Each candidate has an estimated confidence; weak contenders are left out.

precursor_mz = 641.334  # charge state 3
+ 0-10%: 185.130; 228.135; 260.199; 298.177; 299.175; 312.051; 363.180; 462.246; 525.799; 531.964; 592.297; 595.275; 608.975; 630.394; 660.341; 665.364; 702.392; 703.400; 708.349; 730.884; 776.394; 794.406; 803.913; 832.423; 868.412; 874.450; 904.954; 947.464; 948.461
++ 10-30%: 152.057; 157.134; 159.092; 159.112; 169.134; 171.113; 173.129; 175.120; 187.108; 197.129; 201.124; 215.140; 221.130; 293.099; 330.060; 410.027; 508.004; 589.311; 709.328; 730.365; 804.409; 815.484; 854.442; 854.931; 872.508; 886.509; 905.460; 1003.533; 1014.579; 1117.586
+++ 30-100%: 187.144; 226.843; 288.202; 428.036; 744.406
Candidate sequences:
1. LTTFNEVNMKPIMDLR (prob. 99%)
Mods: none; Monoisotopic mass: 1920.9801 Da; Intensity explained: 31%; Backbone bonds with an ion: 10 of 15; Protein match: Dihydrolipoyllysine-residue succinyltransferase component of 2-oxoglutarate dehydrogenase complex (sucB, P0AFG7); Species: Escherichia coli; Peptide ends: one end was not made by the enzyme; Order taken from the database: N5-V7, P11-D14
Assignments:
* 175.120 = y1
* 288.202 = y2
* 744.406 = y6
* 872.508 = y7
* 1003.533 = y8
* 1117.586 = y9
* 730.365 = y12++
* 803.913 = y13++
* 854.442 = y14++
* 904.954 = y15++
* 215.140 = b2
* 874.450 = b15++
* 197.129 = b2-H2O
* 298.177 = b3-H2O
* 187.144 = a2
* 804.409 = y13++ iso1
* 905.460 = y15++ iso1

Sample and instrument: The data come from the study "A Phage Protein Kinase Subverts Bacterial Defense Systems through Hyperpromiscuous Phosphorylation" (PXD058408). The sample analysed here came from Escherichia coli. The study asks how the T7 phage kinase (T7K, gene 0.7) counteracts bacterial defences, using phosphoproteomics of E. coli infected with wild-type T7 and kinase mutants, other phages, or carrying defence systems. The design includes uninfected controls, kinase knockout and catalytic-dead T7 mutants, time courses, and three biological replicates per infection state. The sample: material: cells. The digesting enzyme was trypsin. The spectra were recorded with HCD fragmentation.